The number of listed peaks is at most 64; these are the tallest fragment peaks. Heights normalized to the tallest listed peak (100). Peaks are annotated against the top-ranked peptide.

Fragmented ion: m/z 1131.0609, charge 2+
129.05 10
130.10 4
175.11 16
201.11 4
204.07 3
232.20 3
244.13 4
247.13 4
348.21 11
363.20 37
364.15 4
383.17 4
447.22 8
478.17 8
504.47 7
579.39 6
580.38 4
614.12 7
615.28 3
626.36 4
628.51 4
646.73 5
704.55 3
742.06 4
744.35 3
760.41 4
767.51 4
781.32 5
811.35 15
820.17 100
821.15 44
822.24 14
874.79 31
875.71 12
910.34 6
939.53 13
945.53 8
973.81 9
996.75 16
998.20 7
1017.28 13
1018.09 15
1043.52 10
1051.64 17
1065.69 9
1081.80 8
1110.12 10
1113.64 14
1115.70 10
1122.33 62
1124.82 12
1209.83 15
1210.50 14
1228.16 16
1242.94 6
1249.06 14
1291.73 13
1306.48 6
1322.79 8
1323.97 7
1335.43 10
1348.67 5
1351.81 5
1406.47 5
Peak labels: 175.11 is y(1) +R, 232.20 is y(2) +G, 363.20 is y(3) +M, 478.17 is y(4) +D, 781.32 is y(7) +SSE, 939.53 is y(9) +AS, 1351.81 is y(13), 1018.09 is y(19)(2+), 383.17 is b(3) +LLR, 811.35 is b(7), 910.34 is b(8) +V, 1322.79 is b(12), 1065.69 is y(20)-18(2+), 1122.33 is prec-18(2+), 364.15 is y(3)+i, 1323.97 is b(12)+i
Ranked matches:
* LLRNGQEVAVLEASSSEDMGR (high, 99%)
Modified residues: none
Elemental formula: C92H157N29O35S
Monoisotopic mass: 2260.1118 Da
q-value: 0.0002
Species: Mus musculus
Residues the ladder does not order: N4-E7, A9-E12, A13-S14, S15-E17

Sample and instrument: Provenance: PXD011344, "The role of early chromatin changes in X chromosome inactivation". Sample origin: Mus musculus. Conditions of this sample: strain: TX1072 female embryonic stem cell line or derived clone; material: embryonic stem cell nuclear extract; extract: anti-FLAG immunoprecipitation, on-bead digest. Protein digestion was performed with trypsin. MS/MS on Orbitrap Fusion, fragmentation by HCD. Low-resolution MS/MS; allow 0.5 m/z on fragment masses.